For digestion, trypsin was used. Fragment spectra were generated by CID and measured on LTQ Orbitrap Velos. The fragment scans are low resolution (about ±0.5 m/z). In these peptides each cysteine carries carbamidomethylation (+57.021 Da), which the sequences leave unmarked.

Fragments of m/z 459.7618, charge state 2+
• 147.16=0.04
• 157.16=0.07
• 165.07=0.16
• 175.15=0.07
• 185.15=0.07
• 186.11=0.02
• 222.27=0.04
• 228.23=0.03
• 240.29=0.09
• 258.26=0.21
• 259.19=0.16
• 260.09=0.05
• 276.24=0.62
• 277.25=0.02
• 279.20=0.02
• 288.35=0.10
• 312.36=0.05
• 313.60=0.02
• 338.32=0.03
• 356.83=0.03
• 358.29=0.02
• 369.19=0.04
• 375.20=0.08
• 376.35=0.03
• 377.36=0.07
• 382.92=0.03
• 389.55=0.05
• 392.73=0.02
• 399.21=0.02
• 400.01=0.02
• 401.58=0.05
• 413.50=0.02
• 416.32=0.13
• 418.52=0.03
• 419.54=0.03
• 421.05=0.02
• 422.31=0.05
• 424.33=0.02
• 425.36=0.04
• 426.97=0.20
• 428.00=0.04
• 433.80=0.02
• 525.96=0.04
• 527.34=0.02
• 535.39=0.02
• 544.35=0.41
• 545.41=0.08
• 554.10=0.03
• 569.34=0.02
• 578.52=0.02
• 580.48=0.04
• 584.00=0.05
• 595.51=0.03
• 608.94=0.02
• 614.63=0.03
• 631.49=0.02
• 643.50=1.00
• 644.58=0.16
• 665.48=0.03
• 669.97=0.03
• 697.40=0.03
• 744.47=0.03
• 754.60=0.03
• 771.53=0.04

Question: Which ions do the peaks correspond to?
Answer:
y1-H2O 157.16
y1 175.15
b2-H2O 258.26
b2 276.24
y2 288.35
b3-NH3 358.29
b3 375.20
b3 isotope 376.35
y3 416.32
y4-NH3 527.34
y4 544.35
y4 isotope 545.41
b5 631.49
y5 643.50
y5 isotope 644.58
b6 744.47
y6 771.53

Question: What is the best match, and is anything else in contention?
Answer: FQVQQLR, 0.99